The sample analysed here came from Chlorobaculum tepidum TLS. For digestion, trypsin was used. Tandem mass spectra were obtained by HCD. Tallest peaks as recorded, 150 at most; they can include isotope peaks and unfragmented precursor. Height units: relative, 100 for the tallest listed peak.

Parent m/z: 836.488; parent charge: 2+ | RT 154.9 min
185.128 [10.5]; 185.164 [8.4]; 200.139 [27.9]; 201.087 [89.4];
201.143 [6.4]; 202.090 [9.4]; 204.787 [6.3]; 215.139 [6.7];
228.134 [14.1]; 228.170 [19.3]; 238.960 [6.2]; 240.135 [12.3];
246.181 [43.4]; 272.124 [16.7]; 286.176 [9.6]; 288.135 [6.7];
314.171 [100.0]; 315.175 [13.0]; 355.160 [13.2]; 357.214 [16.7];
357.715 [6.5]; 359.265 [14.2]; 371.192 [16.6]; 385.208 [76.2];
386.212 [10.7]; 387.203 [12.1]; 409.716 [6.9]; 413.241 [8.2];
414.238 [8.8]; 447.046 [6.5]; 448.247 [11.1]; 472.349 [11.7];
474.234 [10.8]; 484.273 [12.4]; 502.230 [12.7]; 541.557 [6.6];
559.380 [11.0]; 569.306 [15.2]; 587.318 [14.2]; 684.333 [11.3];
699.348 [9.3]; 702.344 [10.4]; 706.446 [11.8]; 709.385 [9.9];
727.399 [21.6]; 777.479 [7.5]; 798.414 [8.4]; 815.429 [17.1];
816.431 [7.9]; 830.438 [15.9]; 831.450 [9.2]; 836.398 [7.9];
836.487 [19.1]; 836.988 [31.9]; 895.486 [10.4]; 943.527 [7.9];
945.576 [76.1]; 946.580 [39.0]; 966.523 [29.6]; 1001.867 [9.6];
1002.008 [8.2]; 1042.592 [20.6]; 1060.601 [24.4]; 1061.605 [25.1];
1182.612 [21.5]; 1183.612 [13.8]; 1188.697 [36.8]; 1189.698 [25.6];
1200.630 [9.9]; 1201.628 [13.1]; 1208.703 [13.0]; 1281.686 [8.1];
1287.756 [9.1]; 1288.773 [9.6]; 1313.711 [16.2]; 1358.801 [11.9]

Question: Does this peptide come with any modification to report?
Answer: None.

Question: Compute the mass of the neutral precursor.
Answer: In daltons, 1670.961, from (m/z − 1.00728) × 2.

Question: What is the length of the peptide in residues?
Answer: 16 residues long.

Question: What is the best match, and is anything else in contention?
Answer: AEIAVKDPAAFSLIVK
Chance of being right: 99%
Other possibilities: nothing close

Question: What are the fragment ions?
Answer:
m/z 314.171: b3
m/z 201.087: b2
m/z 385.208: b4
m/z 945.576: y9
m/z 246.181: y2
m/z 946.580: y9+i
m/z 1188.697: y11
m/z 836.988: p²⁺+i
m/z 966.523: b10
m/z 1189.698: y11+i
m/z 1061.605: y10+i
m/z 1060.601: y10
m/z 727.399: b7
m/z 1182.612: b12-H2O
m/z 1042.592: y10-H2O
m/z 228.170: y2-H2O
m/z 836.487: p²⁺
m/z 357.214: a4
m/z 1313.711: b13
m/z 587.318: internal PAAFSL
m/z 359.265: y3
m/z 1183.612: b12-H2O+i
m/z 355.160: internal DPAA
m/z 1201.628: b12+i
m/z 315.175: b3+i
m/z 484.273: b5
m/z 240.135: internal PAA
m/z 387.203: internal PAAF
m/z 1358.801: y13
m/z 706.446: y6
m/z 472.349: y4
m/z 448.247: b9²⁺
m/z 559.380: y5
m/z 474.234: internal PAAFS
m/z 386.212: b4+i
m/z 185.128: internal IA
m/z 895.486: b9
m/z 709.385: b7-H2O
m/z 1200.630: b12
m/z 286.176: a3
m/z 202.090: b2+i
m/z 1287.756: y12
m/z 414.238: internal AVKD
m/z 413.241: internal EIAV
m/z 777.479: y7

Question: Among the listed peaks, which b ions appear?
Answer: b2, b3, b4, b5, b7, b9, b10, b12 and b13.

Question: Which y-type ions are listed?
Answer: y2, y3, y4, y5, y6, y7, y9, y10, y11, y12 and y13.

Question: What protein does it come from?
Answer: Large ribosomal subunit protein bL20 (rplT, Q8KAM7), residues 96 to 111.

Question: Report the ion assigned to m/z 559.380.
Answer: The peak at m/z 559.380 is the ion y5, which here means the last 5 residues (SLIVK), charge 1+.